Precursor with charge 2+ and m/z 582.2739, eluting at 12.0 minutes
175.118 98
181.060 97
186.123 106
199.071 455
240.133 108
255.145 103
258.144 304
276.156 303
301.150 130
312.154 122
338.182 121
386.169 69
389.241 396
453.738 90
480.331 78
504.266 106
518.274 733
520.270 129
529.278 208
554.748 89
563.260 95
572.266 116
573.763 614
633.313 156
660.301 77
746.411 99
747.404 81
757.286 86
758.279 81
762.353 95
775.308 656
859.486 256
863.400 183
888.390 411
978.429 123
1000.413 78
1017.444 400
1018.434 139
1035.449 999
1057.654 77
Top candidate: KGDTEEDIEK
Confidence: secure
Competing matches: n/a
Elemental formula: C47H78N12O22 | Error: -1.8 ppm | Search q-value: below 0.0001 | Organism: Aquifex aeolicus | Observed mass: 1162.533 Da | Order not fixed by the main ion series: none
Explained peaks:
| m/z | ion |
|---|---|
| 186.123 | b2 |
| 258.144 | y2-H2O |
| 276.156 | y2 |
| 301.150 | b3 |
| 389.241 | y3 |
| 504.266 | y4 |
| 573.763 | prec-NH3(2+) |
| 633.313 | y5 |
| 758.279 | b7-NH3 |
| 762.353 | y6 |
| 775.308 | b7 |
| 863.400 | y7 |
| 888.390 | b8 |
| 978.429 | y8 |
| 1000.413 | b9-NH3 |
| 1017.444 | b9 |
| 1018.434 | y9-NH3 |
| 1035.449 | y9 |

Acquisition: This one is from Aquifex aeolicus. Peptides were produced with trypsin as the protease. Fragmentation by HCD; spectra measured on Q Exactive.